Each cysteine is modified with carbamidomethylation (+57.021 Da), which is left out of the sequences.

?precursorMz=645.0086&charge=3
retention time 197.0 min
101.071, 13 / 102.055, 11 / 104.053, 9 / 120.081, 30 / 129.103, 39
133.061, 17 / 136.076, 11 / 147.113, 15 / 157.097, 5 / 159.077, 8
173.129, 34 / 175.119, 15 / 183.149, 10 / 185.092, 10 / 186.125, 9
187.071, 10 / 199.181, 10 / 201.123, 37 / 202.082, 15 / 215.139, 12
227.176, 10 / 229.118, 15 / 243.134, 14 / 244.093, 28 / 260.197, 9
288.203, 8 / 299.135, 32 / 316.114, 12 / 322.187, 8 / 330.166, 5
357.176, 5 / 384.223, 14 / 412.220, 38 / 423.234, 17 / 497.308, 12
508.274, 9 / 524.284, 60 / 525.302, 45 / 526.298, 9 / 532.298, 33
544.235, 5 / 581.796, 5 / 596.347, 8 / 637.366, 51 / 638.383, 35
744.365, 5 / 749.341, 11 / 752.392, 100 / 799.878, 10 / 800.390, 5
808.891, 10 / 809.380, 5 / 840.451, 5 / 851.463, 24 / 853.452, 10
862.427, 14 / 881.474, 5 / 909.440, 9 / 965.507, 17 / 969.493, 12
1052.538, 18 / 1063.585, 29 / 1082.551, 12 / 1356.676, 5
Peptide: PSNLLLDQSNVDITTFR
Est. probability: 0.99
PTMs: none | Molecular formula: C84H137N23O29 | Theoretical neutral mass: 1931.9953 Da | Bonds covered: 14 of 16 | Protein match: Ephrin type-A receptor 3 (EPHA3, P29320) | Position in protein: 898-914 | Species: Homo sapiens | Neutral mass: 1932.004 Da | Residues the ladder does not order: P1-S2, D7-Q8
Ion assignments: 752.392 -> y6; 524.284 -> y4; 637.366 -> y5; 525.302 -> b5; 412.220 -> b4; 201.123 -> int LD-CO; 638.383 -> b6; 299.135 -> b3; 120.081 -> imm. F; 244.093 -> int DQ; 851.463 -> y7; 1052.538 -> y9; 965.507 -> y8; 423.234 -> y3; 202.082 -> int SN; 175.119 -> y1; 229.118 -> int LD; 384.223 -> a4; 101.071 -> imm. Q; 497.308 -> a5; 1082.551 -> b10; 215.139 -> int IT; 227.176 -> int LL; 199.181 -> int LL-CO; 185.092 -> b2; 508.274 -> b5-NH3; 322.187 -> y2; 330.166 -> int DIT; 357.176 -> int LDQ; 581.796 -> y10-H2O++; 881.474 -> b8; 157.097 -> a2

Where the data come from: The sample was sourced from Homo sapiens. Peptides were produced with trypsin as the protease. How were the ions fragmented? By HCD.